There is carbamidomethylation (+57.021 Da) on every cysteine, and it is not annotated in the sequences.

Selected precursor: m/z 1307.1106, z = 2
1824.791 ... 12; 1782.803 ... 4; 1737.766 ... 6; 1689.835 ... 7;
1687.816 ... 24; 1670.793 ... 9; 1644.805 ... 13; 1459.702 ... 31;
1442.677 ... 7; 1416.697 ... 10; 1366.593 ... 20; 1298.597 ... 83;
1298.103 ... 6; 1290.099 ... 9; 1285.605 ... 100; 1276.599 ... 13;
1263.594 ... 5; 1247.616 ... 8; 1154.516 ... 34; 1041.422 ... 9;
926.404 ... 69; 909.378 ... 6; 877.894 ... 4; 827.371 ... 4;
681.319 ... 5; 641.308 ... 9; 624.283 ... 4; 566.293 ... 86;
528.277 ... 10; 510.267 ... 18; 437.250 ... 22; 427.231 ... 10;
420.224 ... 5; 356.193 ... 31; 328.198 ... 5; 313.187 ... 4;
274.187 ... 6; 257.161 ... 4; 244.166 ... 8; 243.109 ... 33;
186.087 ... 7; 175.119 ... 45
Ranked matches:
  (+43.01)-AAGLATMISTMRPDIDNMDEYVR [99%]
Formula: C108H177N31O38S3
Theoretical neutral mass: 2612.2033 Da
Mass error: +1.3 ppm
Cleavages seen: 16 of 22
Protein match: Splicing factor 3B subunit 1 (SF3B1, O75533)
Organism: Homo sapiens
Observed mass: 2612.207 Da
Order not shown by the fragments: A1-A2, M7-S9, M11-R12, P13-D14, N17-M18
Assignments:
1824.791 ... 12 [y15-NH3+]; 1782.803 ... 4 [n/a]; 1737.766 ... 6 [y14-NH3+]; 1689.835 ... 7 [n/a];
1687.816 ... 24 [b16+]; 1670.793 ... 9 [b16-NH3+]; 1644.805 ... 13 [n/a]; 1459.702 ... 31 [b14+];
1442.677 ... 7 [b14-NH3+]; 1416.697 ... 10 [n/a]; 1366.593 ... 20 [y11+]; 1298.597 ... 83 [p-NH3++];
1298.103 ... 6 [p-H2O++]; 1290.099 ... 9 [n/a]; 1285.605 ... 100 [n/a]; 1276.599 ... 13 [n/a];
1263.594 ... 5 [n/a]; 1247.616 ... 8 [b12+]; 1154.516 ... 34 [y9+]; 1041.422 ... 9 [y8+];
926.404 ... 69 [y7+]; 909.378 ... 6 [y7-NH3+]; 877.894 ... 4 [y14++]; 827.371 ... 4 [y13++];
681.319 ... 5 [y5+]; 641.308 ... 9 [b7-H2O+]; 624.283 ... 4 [n/a]; 566.293 ... 86 [y4+];
528.277 ... 10 [b6+]; 510.267 ... 18 [b6-H2O+]; 437.250 ... 22 [y3+]; 427.231 ... 10 [b5+];
420.224 ... 5 [y3-NH3+]; 356.193 ... 31 [b4+]; 328.198 ... 5 [a4+]; 313.187 ... 4 [int. AGLA];
274.187 ... 6 [y2+]; 257.161 ... 4 [y2-NH3+]; 244.166 ... 8 [n/a]; 243.109 ... 33 [b3+];
186.087 ... 7 [b2+]; 175.119 ... 45 [y1+]

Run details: This one is from Homo sapiens. Cleavage enzyme: trypsin. MS/MS fragmentation: HCD.